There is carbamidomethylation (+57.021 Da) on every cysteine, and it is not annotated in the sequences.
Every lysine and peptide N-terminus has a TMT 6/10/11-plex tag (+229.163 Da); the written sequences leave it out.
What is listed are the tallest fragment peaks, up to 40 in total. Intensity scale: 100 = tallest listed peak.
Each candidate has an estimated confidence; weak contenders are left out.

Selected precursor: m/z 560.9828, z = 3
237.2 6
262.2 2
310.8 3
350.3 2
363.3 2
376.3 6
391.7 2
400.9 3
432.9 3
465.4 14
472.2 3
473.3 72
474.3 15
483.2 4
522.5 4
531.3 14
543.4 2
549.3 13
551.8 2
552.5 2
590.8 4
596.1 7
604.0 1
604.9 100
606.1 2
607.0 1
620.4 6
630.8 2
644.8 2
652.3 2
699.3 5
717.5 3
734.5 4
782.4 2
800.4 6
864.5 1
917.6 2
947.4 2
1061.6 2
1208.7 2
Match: AATPETFNFPK
Probability correct: 99%
Modifications: only the fixed ones | Calculated mass: 1679.9289 Da | Explained intensity: 73% | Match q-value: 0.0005 | Observed mass: 1679.927 Da | Peptide ends: one end was not made by the enzyme | Order taken from the database: A1-E5, F9-P10
Peak identities:
237.2 6 ?
262.2 2 ?
310.8 3 y3^2
350.3 2 ?
363.3 2 ?
376.3 6 y1
391.7 2 ?
400.9 3 b6^2
432.9 3 ?
465.4 14 b7-H2O^2
472.2 3 ?
473.3 72 y2 or b3
474.3 15 ?
483.2 4 ?
522.5 4 b8-H2O^2
531.3 14 b8^2
543.4 2 ?
549.3 13 ?
551.8 2 ?
552.5 2 ?
590.8 4 ?
596.1 7 ?
604.0 1 ?
604.9 100 y8^2 or b9^2
606.1 2 ?
607.0 1 ?
620.4 6 y3
630.8 2 ?
644.8 2 ?
652.3 2 ?
699.3 5 b5
717.5 3 ?
734.5 4 y4
782.4 2 ?
800.4 6 b6
864.5 1 ?
917.6 2 ?
947.4 2 b7
1061.6 2 b8
1208.7 2 ?

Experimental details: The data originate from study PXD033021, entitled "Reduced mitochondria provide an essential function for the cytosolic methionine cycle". The sample was taken from Paratrimastix pyriformis. Sample details: material: cells; tmt channels: differential centrifugation subcellular fractions (LOPIT). Digest: trypsin. The instrument was Orbitrap Fusion, and the fragmentation method was CID. Fragments were measured at unit resolution, so match them within 0.5 m/z.